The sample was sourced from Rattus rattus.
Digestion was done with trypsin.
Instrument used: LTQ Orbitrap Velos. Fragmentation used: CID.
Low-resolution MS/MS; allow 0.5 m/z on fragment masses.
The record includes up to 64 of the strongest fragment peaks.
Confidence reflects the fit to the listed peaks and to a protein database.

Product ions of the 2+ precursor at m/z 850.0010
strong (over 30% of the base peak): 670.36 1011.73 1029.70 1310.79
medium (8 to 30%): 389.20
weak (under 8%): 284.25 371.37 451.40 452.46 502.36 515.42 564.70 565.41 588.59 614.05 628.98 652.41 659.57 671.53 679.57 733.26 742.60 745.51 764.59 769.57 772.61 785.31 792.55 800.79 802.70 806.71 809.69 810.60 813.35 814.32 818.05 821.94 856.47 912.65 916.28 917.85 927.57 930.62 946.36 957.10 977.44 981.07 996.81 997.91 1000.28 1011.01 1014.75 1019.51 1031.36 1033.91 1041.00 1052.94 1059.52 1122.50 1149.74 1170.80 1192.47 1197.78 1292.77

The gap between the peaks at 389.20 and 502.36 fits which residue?
Gap: 113.16 | Match: leucine or isoleucine (L/I) | Residue mass: 113.08

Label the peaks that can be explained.
y4 389.20, y5 +L 502.36, y7 +PA 670.36, y9 +SV 856.47, y10 +A 927.57, b4 659.57, b5 +L 772.61, b7 +AS 930.62, b8 +V 1029.70, b10 +PA 1197.78, b11 +L 1310.79, y7-H2O 652.41, b7-H2O 912.65, b8-H2O 1011.73, b11-H2O 1292.77, y7 13C 671.53

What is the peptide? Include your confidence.
[iTRAQ8plex]-LVAALASVPALPGES
Certainty: secure, 99%

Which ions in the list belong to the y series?
y4, y5, y7, y9 and y10.

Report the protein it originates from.
Aminoacylase-1A (Acy1a, Q6AYS7, Rattus norvegicus), residues 394 to 408 (shared; other genes: 3).

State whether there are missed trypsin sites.
Count: 0.

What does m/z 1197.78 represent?
The peak at m/z 1197.78 belongs to b10, i.e. the first 10 residues (LVAALASVPA), charge 1+.